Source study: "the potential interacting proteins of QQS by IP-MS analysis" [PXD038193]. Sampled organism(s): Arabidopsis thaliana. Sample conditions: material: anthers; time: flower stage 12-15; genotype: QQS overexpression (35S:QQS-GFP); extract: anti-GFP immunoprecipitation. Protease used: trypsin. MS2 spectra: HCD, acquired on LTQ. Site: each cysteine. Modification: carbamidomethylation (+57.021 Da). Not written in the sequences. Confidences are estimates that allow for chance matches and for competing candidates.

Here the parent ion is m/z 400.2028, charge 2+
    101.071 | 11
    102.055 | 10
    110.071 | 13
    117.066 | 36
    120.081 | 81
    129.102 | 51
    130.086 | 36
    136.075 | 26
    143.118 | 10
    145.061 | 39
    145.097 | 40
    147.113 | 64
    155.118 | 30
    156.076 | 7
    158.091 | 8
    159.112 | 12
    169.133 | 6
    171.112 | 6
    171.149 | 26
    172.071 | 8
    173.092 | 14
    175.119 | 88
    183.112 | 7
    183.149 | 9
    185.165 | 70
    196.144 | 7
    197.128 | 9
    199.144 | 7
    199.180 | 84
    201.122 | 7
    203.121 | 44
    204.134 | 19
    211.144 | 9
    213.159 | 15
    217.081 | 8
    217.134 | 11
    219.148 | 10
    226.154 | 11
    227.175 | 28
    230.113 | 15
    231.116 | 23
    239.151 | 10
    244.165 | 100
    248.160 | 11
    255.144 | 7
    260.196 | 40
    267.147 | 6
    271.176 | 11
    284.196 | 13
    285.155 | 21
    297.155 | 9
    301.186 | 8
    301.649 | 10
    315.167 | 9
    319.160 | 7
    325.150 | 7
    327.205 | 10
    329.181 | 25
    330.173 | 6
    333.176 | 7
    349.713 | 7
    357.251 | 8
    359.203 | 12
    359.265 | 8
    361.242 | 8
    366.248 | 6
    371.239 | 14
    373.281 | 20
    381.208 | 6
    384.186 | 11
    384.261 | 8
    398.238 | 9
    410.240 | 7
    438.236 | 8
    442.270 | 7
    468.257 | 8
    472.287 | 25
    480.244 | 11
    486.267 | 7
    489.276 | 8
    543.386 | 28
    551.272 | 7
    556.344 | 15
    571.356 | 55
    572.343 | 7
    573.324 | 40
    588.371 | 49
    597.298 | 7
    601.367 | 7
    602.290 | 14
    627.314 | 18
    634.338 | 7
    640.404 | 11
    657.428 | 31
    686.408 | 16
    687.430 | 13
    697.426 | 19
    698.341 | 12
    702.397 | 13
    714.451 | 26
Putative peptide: TAFFEGK, 0.99
Mods: none
Molecular formula: C38H54N8O11
Theoretical neutral mass: 798.3912 Da
Mass error: -0.2 ppm
Share of listed intensity explained: 19%
Neutral mass: 798.391 Da
Stretches of unproven order: T1-A2
Interpreted peaks: 120.08: immonium F, 147.11: y1, 129.10: y1-H2O, 145.10: a2, 130.09: y1-NH3, 204.13: y2, 627.31: y5, 173.09: b2, 480.24: y4, 102.06: immonium E, 315.17: y3-H2O, 333.18: y3